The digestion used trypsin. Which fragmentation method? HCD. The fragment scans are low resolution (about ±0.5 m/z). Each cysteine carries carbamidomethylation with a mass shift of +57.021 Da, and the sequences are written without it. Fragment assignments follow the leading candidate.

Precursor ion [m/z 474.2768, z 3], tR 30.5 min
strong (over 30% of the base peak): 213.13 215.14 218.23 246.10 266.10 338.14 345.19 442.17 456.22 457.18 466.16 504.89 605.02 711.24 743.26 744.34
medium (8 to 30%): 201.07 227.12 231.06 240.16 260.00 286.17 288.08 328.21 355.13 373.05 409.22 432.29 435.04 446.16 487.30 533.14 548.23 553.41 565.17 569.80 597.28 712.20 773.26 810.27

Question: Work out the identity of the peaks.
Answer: 246.10 (y2) | 446.16 (y4) | 533.14 (y5) | 743.26 (y7) | 504.89 (y9^2) | 605.02 (y11^2) | 213.13 (b2) | 286.17 (a3) | 744.34 (y7 isotope)

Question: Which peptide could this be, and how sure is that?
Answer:
1. LVTVHQPISAEVK - 0.99

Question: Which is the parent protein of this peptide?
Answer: Urease subunit gamma (ureA, P75030), residues 92 to 104.

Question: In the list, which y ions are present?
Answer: y2, y4, y5, y7, y9 and y11.

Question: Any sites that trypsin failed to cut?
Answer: Missed cleavages: none.